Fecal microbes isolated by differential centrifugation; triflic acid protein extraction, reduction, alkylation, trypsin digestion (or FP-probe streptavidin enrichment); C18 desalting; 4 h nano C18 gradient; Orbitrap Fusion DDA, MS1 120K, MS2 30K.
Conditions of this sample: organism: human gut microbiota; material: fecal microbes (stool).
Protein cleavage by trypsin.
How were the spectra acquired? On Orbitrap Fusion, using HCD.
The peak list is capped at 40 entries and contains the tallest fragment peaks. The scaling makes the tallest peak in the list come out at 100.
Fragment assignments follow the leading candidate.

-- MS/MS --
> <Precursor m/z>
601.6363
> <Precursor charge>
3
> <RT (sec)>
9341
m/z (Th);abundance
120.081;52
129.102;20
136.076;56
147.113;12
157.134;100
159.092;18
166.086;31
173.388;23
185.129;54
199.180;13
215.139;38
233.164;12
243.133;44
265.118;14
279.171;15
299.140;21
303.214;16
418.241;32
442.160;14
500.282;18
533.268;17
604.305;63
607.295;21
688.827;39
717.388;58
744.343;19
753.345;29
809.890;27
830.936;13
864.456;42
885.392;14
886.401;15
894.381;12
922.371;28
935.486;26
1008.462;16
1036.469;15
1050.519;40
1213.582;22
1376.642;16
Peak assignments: y1 = 147.113; y2 = 303.214; y3 = 418.241; y4 = 533.268; y5 = 604.305; y6 = 717.388; y7 = 864.456; y8 = 935.486; y9 = 1050.519; y10 = 1213.582; y10^2 = 607.295; y11 = 1376.642; y11^2 = 688.827; y12^2 = 753.345; y13^2 = 809.890; b2 = 185.129; y1-H2O = 129.102; y12-H2O^2 = 744.343; a2 = 157.134; IE-CO internal = 215.139; IE internal = 243.133; YYD internal = 442.160; imm(F) = 120.081; imm(Y) = 136.076
Ranked matches:
1) ALIEYYDAFIADDRK [confident, 99%]
PTMs: none; Monoisotopic mass: 1801.8887 Da; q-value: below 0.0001; Observed mass: 1801.887 Da; Order not shown by the fragments: A1-L2